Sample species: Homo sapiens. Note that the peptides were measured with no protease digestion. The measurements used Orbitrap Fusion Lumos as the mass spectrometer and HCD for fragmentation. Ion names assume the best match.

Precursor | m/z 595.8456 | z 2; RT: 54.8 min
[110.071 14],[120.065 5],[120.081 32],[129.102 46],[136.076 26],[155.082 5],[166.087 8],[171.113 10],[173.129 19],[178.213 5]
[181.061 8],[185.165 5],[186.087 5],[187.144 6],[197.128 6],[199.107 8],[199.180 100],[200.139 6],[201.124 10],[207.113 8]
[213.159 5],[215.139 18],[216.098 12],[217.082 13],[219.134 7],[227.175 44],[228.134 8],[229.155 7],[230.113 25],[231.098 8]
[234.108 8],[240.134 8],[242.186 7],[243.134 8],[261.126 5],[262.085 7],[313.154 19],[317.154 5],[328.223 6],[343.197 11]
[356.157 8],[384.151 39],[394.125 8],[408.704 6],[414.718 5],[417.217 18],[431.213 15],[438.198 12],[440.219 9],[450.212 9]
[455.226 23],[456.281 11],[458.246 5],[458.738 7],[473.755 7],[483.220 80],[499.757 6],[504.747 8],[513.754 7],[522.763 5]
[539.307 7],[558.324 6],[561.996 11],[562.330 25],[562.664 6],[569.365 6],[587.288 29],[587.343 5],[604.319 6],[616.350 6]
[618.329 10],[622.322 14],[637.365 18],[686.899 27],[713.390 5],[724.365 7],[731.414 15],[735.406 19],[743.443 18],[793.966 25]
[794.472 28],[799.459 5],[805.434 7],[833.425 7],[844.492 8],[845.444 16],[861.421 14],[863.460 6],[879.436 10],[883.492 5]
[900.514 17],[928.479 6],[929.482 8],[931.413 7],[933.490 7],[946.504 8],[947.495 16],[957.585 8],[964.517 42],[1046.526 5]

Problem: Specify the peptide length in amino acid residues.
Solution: Residue count: 10.

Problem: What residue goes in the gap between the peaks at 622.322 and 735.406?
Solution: With a residue mass of 113.084, leucine or isoleucine (L/I) matches the gap of 113.084.

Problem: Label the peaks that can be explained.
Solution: a_2 (199.18), b_2 (227.18), y_8 (964.52), y_6 (735.41), y_8-64 (900.51), y_8-17 (947.50), y_5 (622.32), y_2-17 (217.08), y_2-18 (216.10), int(ITQ) (343.20), b_4 (456.28), b_7 (844.49), b_8 (957.59), y_2 (234.11), y_8-18 (946.50), y_8-18^2+ (473.76), y_9^2+ (539.31), b_3 (328.22), b_5 (569.37), y_7 (863.46), y_5-64 (558.32), y_1 (120.07)

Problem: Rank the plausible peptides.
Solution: LITQLKM(ox)LNT (very high, 99%)
Likely co-fragmented peptide: EEQKNLHFF (2+, m/z 596.29): y_1 (166.09), y_2 (313.15), y_3 (450.21), y_6 (805.43), b_7 (879.44), y_7 (933.49)